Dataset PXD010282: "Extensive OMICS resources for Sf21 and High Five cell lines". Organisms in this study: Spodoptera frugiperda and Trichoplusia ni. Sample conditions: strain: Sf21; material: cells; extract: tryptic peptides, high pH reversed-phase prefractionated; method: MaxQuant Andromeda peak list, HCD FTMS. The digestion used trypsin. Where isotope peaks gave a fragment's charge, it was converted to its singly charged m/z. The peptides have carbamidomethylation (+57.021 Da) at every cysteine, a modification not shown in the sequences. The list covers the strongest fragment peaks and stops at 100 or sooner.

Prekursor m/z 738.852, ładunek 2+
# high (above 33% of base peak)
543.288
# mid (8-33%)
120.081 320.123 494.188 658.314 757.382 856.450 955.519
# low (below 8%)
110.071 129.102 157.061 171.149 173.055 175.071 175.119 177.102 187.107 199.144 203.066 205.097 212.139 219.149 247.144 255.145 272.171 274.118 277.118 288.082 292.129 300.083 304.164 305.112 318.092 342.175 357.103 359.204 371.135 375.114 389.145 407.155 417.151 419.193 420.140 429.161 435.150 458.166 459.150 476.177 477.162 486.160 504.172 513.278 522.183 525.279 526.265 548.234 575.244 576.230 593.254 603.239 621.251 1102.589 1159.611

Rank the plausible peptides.
SDDGFVVVDPSSPR (99%)

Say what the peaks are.
120.081 imm F, 171.149 internal-VV-CO, 173.055 internal-DG, 175.071 a2, 175.119 y1, 177.102 internal-GF-CO, 199.144 internal-VV, 203.066 b2, 205.097 internal-GF, 219.149 internal-FV-CO, 247.144 internal-FV, 255.145 y2-NH3, 272.171 y2, 288.082 internal-DDG, 300.083 b3-H2O, 304.164 internal-GFV, 318.092 b3, 320.123 internal-DGF, 342.175 y3-NH3, 357.103 b4-H2O, 359.204 y3, 375.114 b4, 419.193 internal-DGFV, 435.150 internal-DDGF, 494.188 a5, 504.172 b5-H2O, 522.183 b5, 525.279 y5-H2O, 526.265 y5-NH3, 543.288 y5, 593.254 a6, 603.239 b6-H2O, 621.251 b6, 658.314 y6, 757.382 y7, 856.450 y8, 955.519 y9, 1102.589 y10, 1159.611 y11

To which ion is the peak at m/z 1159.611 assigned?
The ion y11 accounts for m/z 1159.611: the last 11 residues (GFVVVDPSSPR), charge 1+.